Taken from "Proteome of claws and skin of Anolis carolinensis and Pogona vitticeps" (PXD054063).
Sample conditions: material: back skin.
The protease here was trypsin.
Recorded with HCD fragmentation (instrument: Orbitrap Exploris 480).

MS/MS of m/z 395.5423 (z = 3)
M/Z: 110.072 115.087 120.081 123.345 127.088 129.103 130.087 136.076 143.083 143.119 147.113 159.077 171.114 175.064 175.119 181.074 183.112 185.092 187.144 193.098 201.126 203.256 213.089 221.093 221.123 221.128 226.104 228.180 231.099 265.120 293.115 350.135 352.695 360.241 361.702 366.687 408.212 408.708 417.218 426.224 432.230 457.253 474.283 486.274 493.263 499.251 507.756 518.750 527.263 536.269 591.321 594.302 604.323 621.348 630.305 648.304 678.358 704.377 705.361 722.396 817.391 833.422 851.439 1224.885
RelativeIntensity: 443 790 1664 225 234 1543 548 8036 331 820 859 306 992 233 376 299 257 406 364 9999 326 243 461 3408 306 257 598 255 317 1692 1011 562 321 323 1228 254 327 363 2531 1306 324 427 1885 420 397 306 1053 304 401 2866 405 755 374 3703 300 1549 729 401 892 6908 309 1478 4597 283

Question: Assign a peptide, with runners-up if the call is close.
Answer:
* LGYETFNRGK [0.99]

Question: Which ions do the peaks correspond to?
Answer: 120.08: imm(F), 129.10: y1-H2O, 130.09: y1-NH3, 136.08: imm(Y), 143.12: a2, 147.11: y1, 171.11: b2, 193.10: int GY-CO, 213.09: int ET-H2O, 221.09: int GY, 231.10: int ET, 265.12: int YE-CO, 293.12: int YE, 350.14: int GYE, 352.70: y6-H2O++, 360.24: y3, 361.70: y6++, 417.22: y7-H2O++, 426.22: y7++, 457.25: y4-NH3, 474.28: y4, 507.76: y8++, 527.26: y9-H2O++, 536.27: y9++, 604.32: y5-NH3, 621.35: y5, 722.40: y6, 833.42: y7-H2O, 851.44: y7

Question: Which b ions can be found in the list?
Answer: b2.

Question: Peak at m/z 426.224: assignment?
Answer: You are looking at y7++ at m/z 426.224, which corresponds to the last 7 residues (ETFNRGK), charge 2+.